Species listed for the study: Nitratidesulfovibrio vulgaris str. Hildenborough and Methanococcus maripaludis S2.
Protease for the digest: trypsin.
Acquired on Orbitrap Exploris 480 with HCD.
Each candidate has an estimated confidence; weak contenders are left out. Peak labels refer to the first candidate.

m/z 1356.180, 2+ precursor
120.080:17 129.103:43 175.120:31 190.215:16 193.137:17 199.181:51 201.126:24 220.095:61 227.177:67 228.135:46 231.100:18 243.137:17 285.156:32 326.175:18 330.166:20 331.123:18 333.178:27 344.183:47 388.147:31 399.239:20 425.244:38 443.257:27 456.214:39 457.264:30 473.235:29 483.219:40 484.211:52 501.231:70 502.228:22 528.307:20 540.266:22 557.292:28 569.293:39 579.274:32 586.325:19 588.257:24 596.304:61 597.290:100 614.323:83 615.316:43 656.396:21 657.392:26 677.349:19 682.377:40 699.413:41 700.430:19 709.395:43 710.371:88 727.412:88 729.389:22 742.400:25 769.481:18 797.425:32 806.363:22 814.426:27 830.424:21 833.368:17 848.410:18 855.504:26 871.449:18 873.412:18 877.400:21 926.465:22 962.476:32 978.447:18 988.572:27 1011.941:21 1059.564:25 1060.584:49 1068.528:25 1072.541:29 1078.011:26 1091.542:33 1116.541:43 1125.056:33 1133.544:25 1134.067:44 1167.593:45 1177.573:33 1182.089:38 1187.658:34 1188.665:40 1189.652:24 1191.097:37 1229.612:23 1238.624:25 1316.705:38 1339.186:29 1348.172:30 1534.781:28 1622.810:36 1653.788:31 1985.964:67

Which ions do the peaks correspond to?
y2: 220.095
y3: 333.178
y9: 988.572
y12: 1187.658
y13: 1316.705
y15: 1534.781
b2: 227.177
b4: 443.257
b5: 557.292
b6: 614.323
b7: 727.412
b8: 814.426
b11: 1177.573
b22++: 1133.544
b4-H2O: 425.244
b5-NH3: 540.266
b6-H2O: 596.304
b6-NH3: 597.290
b7-H2O: 709.395
b7-NH3: 710.371
b10-H2O: 1072.541
b22-NH3++: 1125.056
a2: 199.181
a6: 586.325
internal-NGI: 285.156
internal-LSE: 330.166
internal-SEN: 331.123
internal-LTE: 344.183
internal-SENG: 388.147
internal-LTEL: 457.264
F immonium: 120.080
y12 isotope: 1188.665

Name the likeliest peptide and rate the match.
ILSENGISFESSMEGAAKALTELINS
Estimated confidence: near certain, 99%

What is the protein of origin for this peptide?
Succinate-CoA ligase (ADP-forming), beta chain (sucC, Q6LY86, Methanococcus maripaludis), residues 337 to 362.

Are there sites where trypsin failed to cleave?
1 altogether: after K18.

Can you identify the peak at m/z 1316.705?
m/z 1316.705 = y13; the last 13 residues (EGAAKALTELINS), charge 1+.

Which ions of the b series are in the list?
b2, b4, b5, b6, b7, b8, b11 and b22.